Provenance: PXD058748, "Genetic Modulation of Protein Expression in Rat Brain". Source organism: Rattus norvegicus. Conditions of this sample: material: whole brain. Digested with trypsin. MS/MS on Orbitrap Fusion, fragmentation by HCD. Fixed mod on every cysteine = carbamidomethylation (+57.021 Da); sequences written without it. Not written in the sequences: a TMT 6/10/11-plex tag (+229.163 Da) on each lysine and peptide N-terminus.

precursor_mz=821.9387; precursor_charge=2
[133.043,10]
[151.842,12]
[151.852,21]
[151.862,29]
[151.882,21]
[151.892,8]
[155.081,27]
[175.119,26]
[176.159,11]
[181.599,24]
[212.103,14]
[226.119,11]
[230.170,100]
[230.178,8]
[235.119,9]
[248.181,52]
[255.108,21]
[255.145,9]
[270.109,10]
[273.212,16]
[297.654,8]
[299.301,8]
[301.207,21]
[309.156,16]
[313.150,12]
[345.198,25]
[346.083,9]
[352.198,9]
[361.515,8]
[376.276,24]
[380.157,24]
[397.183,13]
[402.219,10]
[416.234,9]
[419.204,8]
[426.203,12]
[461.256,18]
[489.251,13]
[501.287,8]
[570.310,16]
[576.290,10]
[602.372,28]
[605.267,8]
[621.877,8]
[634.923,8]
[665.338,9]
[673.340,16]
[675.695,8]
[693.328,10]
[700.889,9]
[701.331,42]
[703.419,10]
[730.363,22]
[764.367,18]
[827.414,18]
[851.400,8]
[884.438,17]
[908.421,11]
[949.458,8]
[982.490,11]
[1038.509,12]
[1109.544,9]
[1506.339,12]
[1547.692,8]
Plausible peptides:
#1 DGSPDAPATPEK: 99%
Modified residues: only the fixed ones; Formula: C65[13C]8H117N15[15N]2O25; Calculated monoisotopic mass: 1641.8616 Da; Precursor mass error: +0.8 ppm; Matched intensity: 28%; Protein match: Microtubule-associated protein 2 (Map2, P15146); Protein's organism: Rattus norvegicus; Precursor neutral mass: 1641.863 Da; Order not shown by the fragments: P4-D5, A6-A8, P10-E11
Explained peaks: 376.276 -> y1, 602.372 -> y3, 703.419 -> y4, 345.198 -> b1, 402.219 -> b2, 489.251 -> b3, 701.331 -> b5, 461.256 -> a3, 673.340 -> a5, 230.170 -> tag ion